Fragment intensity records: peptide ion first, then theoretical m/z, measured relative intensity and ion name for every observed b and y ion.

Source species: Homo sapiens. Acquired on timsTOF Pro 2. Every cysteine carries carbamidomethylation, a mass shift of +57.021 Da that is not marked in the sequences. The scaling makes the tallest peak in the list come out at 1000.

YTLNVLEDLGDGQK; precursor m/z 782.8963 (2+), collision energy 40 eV
265.118  41 b2+
332.193  424 y3+
447.220  650 y4+
492.245  525 b4+
504.241  387 y5+
591.314  498 b5+
617.325  438 y6+
704.398  885 b6+
732.352  465 y7+
833.440  272 b7+
861.395  1000 y8+
948.467  194 b8+
974.479  507 y9+
1073.547  300 y10+
1187.590  456 y11+
1233.600  147 b11+
1300.674  226 y12+
1401.722  92 y13+
1418.680  212 b13+

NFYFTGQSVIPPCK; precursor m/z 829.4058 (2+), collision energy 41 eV
307.143  474 y2+
404.196  926 y3+
425.182  600 b3+
501.249  769 y4+
572.250  705 b4+
614.333  779 y5+
673.298  274 b5+
800.433  842 y7+
945.410  1000 b8+
985.514  400 y9+
1044.479  621 b9+
1086.561  516 y10+
1157.563  484 b10+
1233.630  442 y11+
1396.693  95 y12+

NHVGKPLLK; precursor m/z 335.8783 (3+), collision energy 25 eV
252.109  1000 b2+
260.197  907 y2+
351.178  622 b3+
373.281  557 y3+
408.199  786 b4+
470.334  700 y4+
598.429  471 y5+
633.347  64 b6+
655.450  586 y6+
754.519  343 y7+

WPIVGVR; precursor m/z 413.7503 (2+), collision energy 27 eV
284.139  363 b2+
331.209  348 y3+
430.277  831 y4+
543.361  1000 y5+
640.414  801 y6+

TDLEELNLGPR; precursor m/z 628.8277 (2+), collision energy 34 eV
329.193  309 y3+
330.166  297 b3+
442.277  406 y4+
459.209  617 b4+
556.320  1000 y5+
588.251  555 b5+
669.404  578 y6+
701.335  273 b6+
798.447  414 y7+
815.378  320 b7+
927.489  289 y8+
928.462  324 b8+
1040.573  207 y9+
1155.600  133 y10+

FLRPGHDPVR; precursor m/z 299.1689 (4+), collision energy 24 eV
274.187  500 y2+
312.167  111 y5++
371.240  629 y3+
389.204  414 y7++
467.254  556 y8++
486.267  1000 y4+
571.335  438 b5+
623.326  142 y5+
680.347  679 y6+
777.400  352 y7+

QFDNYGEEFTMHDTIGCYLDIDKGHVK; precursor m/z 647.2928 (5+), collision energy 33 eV
383.240  33 y3+
391.161  276 b3+
398.737  487 y7++
440.262  229 y4+
505.204  1000 b4+
512.793  109 y9++
568.357  382 y5+
594.325  229 y10++
674.340  400 y11++
683.383  233 y6+
702.851  353 y12++
725.289  324 b6+
759.393  294 y13++
796.468  258 y7+
809.917  313 y14++
854.332  298 b7+
858.336  167 b14++
867.430  33 y15++
911.495  869 y8+
935.959  178 y16++
983.374  204 b8+
1001.480  218 y17++
1024.579  211 y9+
1161.478  95 b19++
1187.642  287 y10+
1190.059  309 y20++
1347.673  218 y11+

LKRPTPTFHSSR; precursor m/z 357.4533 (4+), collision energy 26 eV
243.625  385 y4++
317.159  388 y5++
349.183  530 y3+
367.683  337 y6++
398.287  163 b3+
466.733  160 y8++
486.242  1000 y4+
495.340  169 b4+
583.327  275 b10++
593.310  213 y10++
596.388  151 b5+
633.310  370 y5+
734.358  352 y6+
794.488  234 b7+
831.411  216 y7+
932.458  308 y8+
1029.511  290 y9+

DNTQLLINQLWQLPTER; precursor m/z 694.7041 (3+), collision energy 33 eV
459.183  497 b4+
502.262  335 y4+
572.267  466 b5+
615.346  472 y5+
642.838  646 y10++
685.352  652 b6+
743.405  1000 y6+
798.436  404 b7+
912.479  553 b8+
929.484  590 y7+
1040.537  255 b9+
1042.568  491 y8+
1170.627  578 y9+
1339.700  478 b11+

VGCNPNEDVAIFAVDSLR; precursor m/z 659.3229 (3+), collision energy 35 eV
288.203  44 y2+
375.235  333 y3+
490.262  328 y4+
496.282  245 y9++
589.330  142 y5+
642.266  490 b6+
660.367  1000 y6+
773.399  431 y14++
807.436  402 y7+
886.336  299 b8+
920.520  314 y8+
985.404  627 b9+
991.557  181 y9+
1056.442  240 b10+
1169.526  103 b11+
1316.594  265 b12+

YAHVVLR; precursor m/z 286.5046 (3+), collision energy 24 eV
288.203  561 y2+
312.203  676 y5++
347.722  655 y6++
372.167  811 b3+
387.271  493 y3+
486.340  1000 y4+
623.399  385 y5+
694.436  304 y6+

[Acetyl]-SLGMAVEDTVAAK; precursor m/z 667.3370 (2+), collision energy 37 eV
218.150  826 y2+
243.134  1000 b2+
289.187  735 y3+
300.155  555 b3+
489.303  58 y5+
730.344  277 b7+
832.441  406 y8+
903.478  303 y9+
946.419  400 b9+
1034.519  890 y10+
1045.487  310 b10+
1091.540  562 y11+
1116.524  497 b11+
1187.561  168 b12+